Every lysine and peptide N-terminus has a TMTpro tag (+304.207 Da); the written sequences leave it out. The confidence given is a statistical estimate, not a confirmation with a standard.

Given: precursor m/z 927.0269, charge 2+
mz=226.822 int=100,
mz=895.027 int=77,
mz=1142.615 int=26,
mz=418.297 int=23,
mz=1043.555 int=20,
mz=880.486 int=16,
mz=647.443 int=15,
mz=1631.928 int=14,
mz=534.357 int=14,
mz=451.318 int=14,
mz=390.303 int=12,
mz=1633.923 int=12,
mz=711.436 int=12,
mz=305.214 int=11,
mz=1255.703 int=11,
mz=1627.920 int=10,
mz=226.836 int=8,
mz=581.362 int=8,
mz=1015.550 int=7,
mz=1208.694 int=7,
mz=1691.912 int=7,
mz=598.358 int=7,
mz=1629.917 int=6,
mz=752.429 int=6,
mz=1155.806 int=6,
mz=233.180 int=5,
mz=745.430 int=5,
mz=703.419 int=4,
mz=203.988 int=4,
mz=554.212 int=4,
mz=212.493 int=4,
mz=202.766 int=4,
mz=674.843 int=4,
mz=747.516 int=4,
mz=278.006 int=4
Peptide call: LYGNQYVIM[Oxidation]K 0.99
Modified residues: oxidation on M9; Formula: C73[13C]14H139N15[15N]4O22S; Calculated mass: 1852.0414 Da; Error: -1.2 ppm; Bonds covered: 8 of 9; From protein: PhoH-like ATPase (phoH, Q6MPT0); Position in protein: 195-204; Neutral mass: 1852.039 Da; Residues the ladder does not order: G3-N4
Fragment assignments: 451.318: y1; 598.358: y2; 711.436: y3; 418.297: b1; 581.362: b2; 752.429: b4; 880.486: b5; 1043.555: b6; 1142.615: b7; 1255.703: b8; 534.357: y2-CH4SO; 647.443: y3-CH4SO; 1208.694: y8-CH4SO; 390.303: a1; 1015.550: a6; 895.027: prec-CH4SO++; 305.214: cleaved tag

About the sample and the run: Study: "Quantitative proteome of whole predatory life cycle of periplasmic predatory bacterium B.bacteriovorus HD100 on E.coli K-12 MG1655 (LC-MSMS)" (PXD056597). The sample analysed here came from Bdellovibrio bacteriovorus HD100. Conditions of this sample: strain: HD100 and K-12 MG1655; material: cell pellet; genotype: wild type; medium: Ca/HEPES buffer. Protease: trypsin. Run on Orbitrap Fusion Lumos.